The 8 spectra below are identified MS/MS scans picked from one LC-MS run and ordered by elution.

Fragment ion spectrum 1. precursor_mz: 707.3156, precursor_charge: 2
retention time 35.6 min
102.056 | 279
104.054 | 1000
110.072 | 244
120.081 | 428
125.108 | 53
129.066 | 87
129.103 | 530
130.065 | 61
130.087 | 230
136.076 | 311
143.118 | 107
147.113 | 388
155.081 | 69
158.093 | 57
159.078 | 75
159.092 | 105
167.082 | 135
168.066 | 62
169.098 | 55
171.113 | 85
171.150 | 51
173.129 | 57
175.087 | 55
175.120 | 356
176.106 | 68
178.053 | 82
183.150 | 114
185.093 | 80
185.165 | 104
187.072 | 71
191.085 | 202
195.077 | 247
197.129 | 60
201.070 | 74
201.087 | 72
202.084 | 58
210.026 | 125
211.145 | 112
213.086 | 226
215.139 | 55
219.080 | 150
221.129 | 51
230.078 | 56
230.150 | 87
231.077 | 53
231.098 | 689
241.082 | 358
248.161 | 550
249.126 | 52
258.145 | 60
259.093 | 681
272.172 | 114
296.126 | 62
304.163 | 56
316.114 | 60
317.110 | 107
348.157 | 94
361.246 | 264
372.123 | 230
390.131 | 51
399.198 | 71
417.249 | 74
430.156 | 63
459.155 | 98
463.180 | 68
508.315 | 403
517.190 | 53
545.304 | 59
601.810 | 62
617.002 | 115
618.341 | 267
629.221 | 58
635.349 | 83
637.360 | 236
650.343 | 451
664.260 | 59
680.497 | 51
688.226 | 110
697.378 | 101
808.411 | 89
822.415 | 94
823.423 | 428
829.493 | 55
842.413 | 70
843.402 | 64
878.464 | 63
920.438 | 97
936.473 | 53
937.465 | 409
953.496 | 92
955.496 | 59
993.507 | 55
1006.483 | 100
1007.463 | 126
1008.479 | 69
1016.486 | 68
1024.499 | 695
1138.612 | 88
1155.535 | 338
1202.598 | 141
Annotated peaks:
y1	147.113
y2	248.161
y3	361.246
y4	508.315
y5	637.360
y7	823.423
y8	937.465
y9	1024.499
y10	1155.535
b2	259.093
b3	390.131
y1-H2O	129.103
y1-NH3	130.087
y2-H2O	230.150
y8-NH3	920.438
y9-H2O	1006.483
y9-NH3	1007.463
b2-H2O	241.082
b3-H2O	372.123
b4-H2O	459.155
b6-H2O	688.226
a1	102.056
a2	231.098
DA-CO internal	159.078
DA internal	187.072
MS-CO internal	191.085
LT-H2O internal	197.129
MS-H2O internal	201.070
AE internal	201.087
SN internal	202.084
LT internal	215.139
MS internal	219.080
ND internal	230.078
DAE internal	316.114
SND internal	317.110
AEF internal	348.157
NDAE internal	430.156
immonium M	104.054
immonium F	120.081
Shortlist:
* EEMSNDAEFLTK, probability 0.99
Modifications: none; Matched intensity: 62%; From protein: Thioredoxin domain-containing protein (FUG_LOCUS580593, A0A2H3FU57)

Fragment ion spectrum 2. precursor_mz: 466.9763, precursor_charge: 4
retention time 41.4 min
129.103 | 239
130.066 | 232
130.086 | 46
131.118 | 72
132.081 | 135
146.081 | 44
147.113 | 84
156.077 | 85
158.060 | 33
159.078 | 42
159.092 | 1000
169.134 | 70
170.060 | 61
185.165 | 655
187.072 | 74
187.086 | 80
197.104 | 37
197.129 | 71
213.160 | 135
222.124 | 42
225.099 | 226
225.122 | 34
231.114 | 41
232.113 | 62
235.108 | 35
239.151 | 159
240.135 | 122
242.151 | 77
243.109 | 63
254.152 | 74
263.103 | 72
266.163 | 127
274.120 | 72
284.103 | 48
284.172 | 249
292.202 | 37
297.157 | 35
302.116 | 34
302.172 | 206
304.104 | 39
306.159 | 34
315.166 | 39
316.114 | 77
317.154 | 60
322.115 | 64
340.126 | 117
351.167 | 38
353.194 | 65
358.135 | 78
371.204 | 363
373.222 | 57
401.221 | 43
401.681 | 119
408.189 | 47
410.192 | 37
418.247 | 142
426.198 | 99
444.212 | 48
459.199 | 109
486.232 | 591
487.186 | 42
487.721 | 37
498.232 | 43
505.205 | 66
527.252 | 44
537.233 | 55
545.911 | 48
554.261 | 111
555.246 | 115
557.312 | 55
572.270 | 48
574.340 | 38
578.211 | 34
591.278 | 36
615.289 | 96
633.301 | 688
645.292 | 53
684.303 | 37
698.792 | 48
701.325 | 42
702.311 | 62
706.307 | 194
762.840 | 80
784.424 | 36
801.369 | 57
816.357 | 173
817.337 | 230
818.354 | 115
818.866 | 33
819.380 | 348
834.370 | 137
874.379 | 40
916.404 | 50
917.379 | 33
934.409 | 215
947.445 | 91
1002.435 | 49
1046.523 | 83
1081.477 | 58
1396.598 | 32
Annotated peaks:
y1	147.113
y2	284.172
y3	371.204
y4	486.232
y5	633.301
y5++	317.154
y6	819.380
y6++	410.192
y7	934.409
y8	1081.477
y11++	698.792
y12++	762.840
b2	213.160
b7	784.424
b9	1046.523
y1-H2O	129.103
y1-NH3	130.086
y2-H2O	266.163
y3-H2O	353.194
y4-NH3++	235.108
y5-H2O	615.289
y6-H2O	801.369
y6-NH3++	401.681
y7-H2O	916.404
y7-NH3	917.379
y7-NH3++	459.199
y13-NH3++	818.354
a2	185.165
GE-CO internal	159.078
GE internal	187.072
SH-CO internal	197.104
SH internal	225.099
IQ internal	242.151
FD internal	263.103
DW-CO internal	274.120
KGE-H2O internal	297.157
DW internal	302.116
KGE internal	315.166
GEE internal	316.114
DSH-H2O internal	322.115
DSH internal	340.126
KGEE internal	444.212
immonium W	159.092
Shortlist:
* VIQKGEEFDWFDSHK, probability 0.99
Modifications: none; Matched intensity: 61%; From protein: 4-dimethylallyltryptophan N-methyltransferase (FUG_LOCUS684, A0A4E9DI29)

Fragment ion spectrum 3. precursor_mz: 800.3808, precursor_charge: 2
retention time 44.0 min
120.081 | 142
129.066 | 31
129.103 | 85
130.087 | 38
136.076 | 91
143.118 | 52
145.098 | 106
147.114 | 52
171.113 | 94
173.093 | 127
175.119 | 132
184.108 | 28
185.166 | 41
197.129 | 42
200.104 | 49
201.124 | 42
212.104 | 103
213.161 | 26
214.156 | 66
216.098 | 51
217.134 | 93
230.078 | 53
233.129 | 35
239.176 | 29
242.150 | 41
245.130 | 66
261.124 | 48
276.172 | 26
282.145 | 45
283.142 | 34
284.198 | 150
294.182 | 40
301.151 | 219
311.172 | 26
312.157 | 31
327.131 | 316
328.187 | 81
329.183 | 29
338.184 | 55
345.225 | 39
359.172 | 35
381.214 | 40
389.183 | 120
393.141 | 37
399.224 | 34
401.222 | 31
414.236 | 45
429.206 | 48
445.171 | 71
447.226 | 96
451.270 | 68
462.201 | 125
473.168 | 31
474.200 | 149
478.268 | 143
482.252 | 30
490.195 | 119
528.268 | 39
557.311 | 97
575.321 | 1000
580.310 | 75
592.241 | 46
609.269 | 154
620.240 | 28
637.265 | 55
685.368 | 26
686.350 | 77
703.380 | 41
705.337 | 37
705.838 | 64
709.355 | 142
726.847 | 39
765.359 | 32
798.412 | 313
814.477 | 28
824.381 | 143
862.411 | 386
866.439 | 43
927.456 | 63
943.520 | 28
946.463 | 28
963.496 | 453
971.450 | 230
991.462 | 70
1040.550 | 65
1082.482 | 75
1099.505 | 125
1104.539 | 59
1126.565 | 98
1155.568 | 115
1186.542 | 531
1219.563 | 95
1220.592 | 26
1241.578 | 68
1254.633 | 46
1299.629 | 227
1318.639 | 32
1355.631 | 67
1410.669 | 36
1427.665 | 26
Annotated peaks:
y1	147.114
y2	294.182
y3	381.214
y4	478.268
y5	575.321
y6	703.380
y7	866.439
y8	963.496
y8++	482.252
y9	1126.565
y10	1241.578
y11	1355.631
y12++	726.847
b2	245.130
b3	359.172
b4	474.200
b5	637.265
y1-H2O	129.103
y1-NH3	130.087
y2-H2O	276.172
y5-H2O	557.311
y6-H2O	685.368
y6-NH3	686.350
y8-NH3	946.463
b5-NH3	620.240
a2	217.134
a5	609.269
PPS internal	282.145
PND internal	327.131
PYQ internal	389.183
NDY internal	393.141
PNDY internal	490.195
immonium F	120.081
immonium Y	136.076
Shortlist:
* FPNDYPYQPPSFK, probability 0.99
Modifications: none; Matched intensity: 41%; From protein: UBC core domain-containing protein (FUG_LOCUS89398, A0A2H3HQW4)

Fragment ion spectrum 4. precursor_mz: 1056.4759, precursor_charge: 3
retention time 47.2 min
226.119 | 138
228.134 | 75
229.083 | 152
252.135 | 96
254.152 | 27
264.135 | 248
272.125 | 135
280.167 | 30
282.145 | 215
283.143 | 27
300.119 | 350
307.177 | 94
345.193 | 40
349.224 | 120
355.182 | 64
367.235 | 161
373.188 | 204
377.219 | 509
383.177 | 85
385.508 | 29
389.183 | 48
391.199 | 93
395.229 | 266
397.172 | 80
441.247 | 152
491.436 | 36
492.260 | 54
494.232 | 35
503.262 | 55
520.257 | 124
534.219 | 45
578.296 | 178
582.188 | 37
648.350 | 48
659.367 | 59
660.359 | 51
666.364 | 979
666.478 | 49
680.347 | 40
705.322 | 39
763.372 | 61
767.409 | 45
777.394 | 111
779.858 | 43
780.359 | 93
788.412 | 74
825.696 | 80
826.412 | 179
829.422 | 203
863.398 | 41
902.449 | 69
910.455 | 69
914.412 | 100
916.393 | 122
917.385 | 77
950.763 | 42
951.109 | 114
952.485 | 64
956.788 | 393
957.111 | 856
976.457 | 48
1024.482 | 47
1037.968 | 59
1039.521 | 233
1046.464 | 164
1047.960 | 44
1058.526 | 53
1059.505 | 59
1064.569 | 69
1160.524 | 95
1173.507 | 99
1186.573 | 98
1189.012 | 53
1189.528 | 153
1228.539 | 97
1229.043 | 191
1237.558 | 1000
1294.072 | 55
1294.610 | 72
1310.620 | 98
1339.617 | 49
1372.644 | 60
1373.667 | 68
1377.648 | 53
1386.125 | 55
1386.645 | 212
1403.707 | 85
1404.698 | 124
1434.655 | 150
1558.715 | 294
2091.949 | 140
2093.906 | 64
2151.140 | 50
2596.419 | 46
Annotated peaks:
y4	503.262
y4++	252.135
y5	659.367
y6	788.412
y7	902.449
y8	1039.521
y8++	520.257
y9	1186.573
y11	1372.644
y13	1558.715
y13++	779.858
y18	2091.949
y18++	1046.464
y20++	1160.524
y21++	1189.012
y22++	1237.558
y23++	1294.072
y25++	1386.125
y26++	1434.655
b2	229.083
b3	300.119
b4	397.172
b5	494.232
y3-NH3	389.183
y18-NH3++	1037.968
y22-H2O++	1228.539
y22-NH3++	1229.043
a3	272.125
PPS-H2O internal	264.135
PPS internal	282.145
PGPM internal	383.177
PPSL internal	395.229
PSSFD internal	534.219
Shortlist:
* [Acetyl]-ADAPPSLPGPMPSSFDGEGEFHNERPMQK, probability 0.99
Modifications: acetylation on the N-terminus; Matched intensity: 40%; From protein: HIG1 domain-containing protein (FUG_LOCUS392065, A0A2H3G4D1)

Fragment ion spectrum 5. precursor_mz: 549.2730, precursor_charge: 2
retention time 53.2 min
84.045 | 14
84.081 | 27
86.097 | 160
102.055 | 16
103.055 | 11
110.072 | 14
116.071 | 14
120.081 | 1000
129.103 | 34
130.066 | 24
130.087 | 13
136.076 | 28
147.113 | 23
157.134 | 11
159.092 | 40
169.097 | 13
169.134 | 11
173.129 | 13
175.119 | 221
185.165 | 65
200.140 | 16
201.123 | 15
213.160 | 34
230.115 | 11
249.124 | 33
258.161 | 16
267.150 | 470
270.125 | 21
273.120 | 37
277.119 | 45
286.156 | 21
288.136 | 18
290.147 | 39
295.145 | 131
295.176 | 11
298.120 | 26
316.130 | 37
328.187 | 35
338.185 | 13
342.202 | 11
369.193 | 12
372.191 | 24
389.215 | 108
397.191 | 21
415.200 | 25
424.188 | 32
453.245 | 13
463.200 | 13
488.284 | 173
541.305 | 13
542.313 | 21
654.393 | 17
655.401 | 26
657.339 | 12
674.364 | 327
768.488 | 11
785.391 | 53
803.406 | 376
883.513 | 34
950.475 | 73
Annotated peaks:
y1	175.119
y2	290.147
y3	389.215
y4	488.284
y5	674.364
y6	803.406
y7	950.475
b2	295.145
b3	424.188
y2-NH3	273.120
y3-NH3	372.191
y5-NH3	657.339
y6-H2O	785.391
a2	267.150
FE-CO internal	249.124
WV-CO internal	258.161
FE internal	277.119
WV internal	286.156
EW-CO internal	288.136
EW-H2O internal	298.120
EW internal	316.130
EWV-H2O internal	397.191
EWV internal	415.200
FEW internal	463.200
immonium E-H2O	84.045
immonium E	102.055
immonium F	120.081
immonium W	159.092
Shortlist:
* FFEWVVDR, probability 0.99
Modifications: none; Matched intensity: 81%; From protein: Mannitol-1-phosphate 5-dehydrogenase (FUG_LOCUS18584, A0A2H3GMK9)

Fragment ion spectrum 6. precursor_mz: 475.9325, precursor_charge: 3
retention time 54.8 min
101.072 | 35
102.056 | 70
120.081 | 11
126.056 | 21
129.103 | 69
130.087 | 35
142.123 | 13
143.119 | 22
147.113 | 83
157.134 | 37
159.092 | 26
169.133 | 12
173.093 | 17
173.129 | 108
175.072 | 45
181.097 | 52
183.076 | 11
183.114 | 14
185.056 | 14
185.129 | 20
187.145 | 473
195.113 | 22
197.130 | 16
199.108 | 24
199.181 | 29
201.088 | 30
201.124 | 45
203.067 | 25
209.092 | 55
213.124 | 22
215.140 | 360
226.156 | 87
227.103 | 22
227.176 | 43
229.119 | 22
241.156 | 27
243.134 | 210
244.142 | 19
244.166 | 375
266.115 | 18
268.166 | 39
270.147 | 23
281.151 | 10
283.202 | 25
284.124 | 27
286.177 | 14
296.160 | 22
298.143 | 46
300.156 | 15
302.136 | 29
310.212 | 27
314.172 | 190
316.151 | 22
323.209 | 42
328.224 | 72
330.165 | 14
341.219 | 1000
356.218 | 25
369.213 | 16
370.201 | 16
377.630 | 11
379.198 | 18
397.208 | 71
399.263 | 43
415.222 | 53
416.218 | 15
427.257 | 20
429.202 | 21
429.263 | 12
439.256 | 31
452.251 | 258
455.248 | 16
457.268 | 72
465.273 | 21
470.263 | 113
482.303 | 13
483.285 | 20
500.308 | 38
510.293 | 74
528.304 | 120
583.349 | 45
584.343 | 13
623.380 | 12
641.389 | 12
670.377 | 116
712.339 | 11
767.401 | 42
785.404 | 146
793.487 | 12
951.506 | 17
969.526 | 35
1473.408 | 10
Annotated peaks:
y1	147.113
y2	244.166
y3	341.219
y4	470.263
y5	583.349
y6	670.377
y7	785.404
y9	969.526
b2	215.140
b3	328.224
b4	457.268
b5	528.304
b6	641.389
y1-H2O	129.103
y1-NH3	130.087
y2-H2O	226.156
y3-H2O	323.209
y4-H2O	452.251
y7-H2O	767.401
b2-H2O	197.130
b3-H2O	310.212
b4-H2O	439.256
b5-H2O	510.293
b6-H2O	623.380
a2	187.145
a5	500.308
AI-CO internal	157.134
EA-CO internal	173.093
SI-CO internal	173.129
DS-CO internal	175.072
EA-H2O internal	183.076
SI-H2O internal	183.114
DS-H2O internal	185.056
AI internal	185.129
PP internal	195.113
EP-CO internal	199.108
LL-CO internal	199.181
EA internal	201.088
SI internal	201.124
DS internal	203.067
EP-H2O internal	209.092
EP internal	227.103
LL internal	227.176
ID internal	229.119
LE internal	243.134
LEA-H2O internal	296.160
IDS-H2O internal	298.143
AID internal	300.156
LEA internal	314.172
IDS internal	316.151
SIE internal	330.165
LLE internal	356.218
LLEA internal	427.257
EAID internal	429.202
immonium E	102.056
Shortlist:
* TLLEAIDSIEPPK, probability 0.99
Modifications: none; Matched intensity: 86%

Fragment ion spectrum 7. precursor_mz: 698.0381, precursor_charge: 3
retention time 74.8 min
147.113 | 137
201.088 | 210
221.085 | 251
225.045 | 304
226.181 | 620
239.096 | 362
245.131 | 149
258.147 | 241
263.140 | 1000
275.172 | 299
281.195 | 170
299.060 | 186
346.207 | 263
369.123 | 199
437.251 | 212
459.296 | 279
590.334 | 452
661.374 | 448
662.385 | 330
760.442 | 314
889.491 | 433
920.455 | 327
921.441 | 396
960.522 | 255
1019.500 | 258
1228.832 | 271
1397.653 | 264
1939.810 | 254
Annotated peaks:
y1	147.113
y2	275.172
y3	346.207
y4	459.296
y5	590.334
y6	661.374
y7	760.442
y8	889.491
y9	960.522
b10	1019.500
y2-NH3	258.147
Shortlist:
* VGISGYDIDVLAEVAMLAQK, probability 0.99
Modifications: none; Matched intensity: 38%; From protein: NADP-dependent oxidoreductase domain-containing protein (FUG_LOCUS145156, A0A4E9DQ27)

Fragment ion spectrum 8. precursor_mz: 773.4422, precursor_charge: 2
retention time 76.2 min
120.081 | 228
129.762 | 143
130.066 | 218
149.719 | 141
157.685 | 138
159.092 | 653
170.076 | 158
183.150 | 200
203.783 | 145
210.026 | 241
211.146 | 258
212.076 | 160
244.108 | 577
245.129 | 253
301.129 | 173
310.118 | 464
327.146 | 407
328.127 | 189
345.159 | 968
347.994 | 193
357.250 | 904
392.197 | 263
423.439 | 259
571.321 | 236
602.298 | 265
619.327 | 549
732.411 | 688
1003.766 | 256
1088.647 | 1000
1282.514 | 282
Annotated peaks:
y3	357.250
y9	1088.647
b2	244.108
b3	345.159
b3-H2O	327.146
LP-CO internal	183.150
LP internal	211.146
PF internal	245.129
PFF internal	392.197
PFFLN internal	619.327
PFFLNI internal	732.411
immonium F	120.081
immonium W	159.092
Shortlist:
* WGTLPFFLNIPLK, probability 0.90
Modifications: none; Matched intensity: 65%

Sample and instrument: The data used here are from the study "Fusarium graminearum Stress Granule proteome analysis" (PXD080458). This sample is of Fusarium graminearum origin. Sample conditions: extract: stress granule-enriched fraction. Peptides were produced with trypsin as the protease. Measured on Q Exactive.